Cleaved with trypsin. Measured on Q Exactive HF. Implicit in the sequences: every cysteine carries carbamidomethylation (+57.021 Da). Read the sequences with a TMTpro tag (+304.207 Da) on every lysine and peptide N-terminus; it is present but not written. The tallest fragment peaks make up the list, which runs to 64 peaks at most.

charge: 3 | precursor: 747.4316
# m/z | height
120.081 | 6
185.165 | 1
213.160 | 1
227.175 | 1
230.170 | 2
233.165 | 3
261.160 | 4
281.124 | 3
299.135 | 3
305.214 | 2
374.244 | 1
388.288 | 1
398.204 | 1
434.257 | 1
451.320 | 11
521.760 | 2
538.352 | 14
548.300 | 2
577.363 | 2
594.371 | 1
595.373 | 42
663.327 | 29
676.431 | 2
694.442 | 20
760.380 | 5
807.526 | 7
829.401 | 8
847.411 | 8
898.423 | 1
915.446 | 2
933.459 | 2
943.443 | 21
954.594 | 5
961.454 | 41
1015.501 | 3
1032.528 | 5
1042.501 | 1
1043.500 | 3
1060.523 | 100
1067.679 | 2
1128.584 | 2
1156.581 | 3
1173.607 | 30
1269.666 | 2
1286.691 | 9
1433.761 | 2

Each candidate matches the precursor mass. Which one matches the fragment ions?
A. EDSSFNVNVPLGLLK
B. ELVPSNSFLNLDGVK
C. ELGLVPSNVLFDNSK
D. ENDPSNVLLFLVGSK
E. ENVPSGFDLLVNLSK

D fits best. b and y ions matched: 2 for A, 2 for B, 3 for C, 17 for D and 4 for E.

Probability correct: 0.99
Fragment annotation: imm(F) at 120.081, int. VL-CO at 185.165, int. VL at 213.160, int. LL at 227.175, int. LF-CO at 233.165, int. LF at 261.160, int. PSN-H2O at 281.124, int. PSN at 299.135, whole tag at 305.214, int. LLF at 374.244, int. PSNV at 398.204, b(1) at 434.257, y(1) at 451.320, y(2) at 538.352, b(2) at 548.300, y(3)-H2O at 577.363, y(3) at 595.373, b(3) at 663.327, y(4)-H2O at 676.431, y(4) at 694.442, b(4) at 760.380, y(5) at 807.526, b(5)-H2O at 829.401, b(5) at 847.411, a(6) at 933.459, b(6)-H2O at 943.443, y(6) at 954.594, b(6) at 961.454, a(7) at 1032.528, b(7)-NH3 at 1043.500, b(7) at 1060.523, y(7) at 1067.679, b(8)-NH3 at 1156.581, b(8) at 1173.607, b(9)-NH3 at 1269.666, b(9) at 1286.691, b(10) at 1433.761